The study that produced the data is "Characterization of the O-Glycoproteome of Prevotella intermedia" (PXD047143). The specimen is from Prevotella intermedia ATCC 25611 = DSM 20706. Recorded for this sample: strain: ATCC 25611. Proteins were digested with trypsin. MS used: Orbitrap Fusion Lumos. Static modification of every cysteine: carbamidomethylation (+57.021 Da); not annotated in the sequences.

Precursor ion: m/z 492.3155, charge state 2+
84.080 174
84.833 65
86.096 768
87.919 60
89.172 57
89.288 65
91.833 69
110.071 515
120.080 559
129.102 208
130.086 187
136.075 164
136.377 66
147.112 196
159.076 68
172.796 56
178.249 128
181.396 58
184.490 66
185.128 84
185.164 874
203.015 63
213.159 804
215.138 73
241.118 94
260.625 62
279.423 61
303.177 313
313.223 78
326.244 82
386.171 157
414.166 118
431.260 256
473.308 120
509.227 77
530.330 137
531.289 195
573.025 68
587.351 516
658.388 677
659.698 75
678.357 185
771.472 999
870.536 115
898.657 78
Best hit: IVIAGVGNLK
P(correct): 99%
PTMs: none
Theoretical neutral mass: 982.6175 Da
Explained intensity: 61%
Bonds covered: 7 of 9
Observed mass: 982.616 Da
Residues whose order the peaks leave open: G7-L9
Interpreted peaks:
- K-NH3 immonium, 84.080
- L/I immonium, 86.096
- y(1)-H2O, 129.102
- y(1)-NH3, 130.086
- y(1), 147.112
- int. IA, 185.128
- a(2), 185.164
- b(2), 213.159
- b(3), 326.244
- y(4), 431.260
- y(5), 530.330
- y(6), 587.351
- y(7), 658.388
- y(8), 771.472
- y(9), 870.536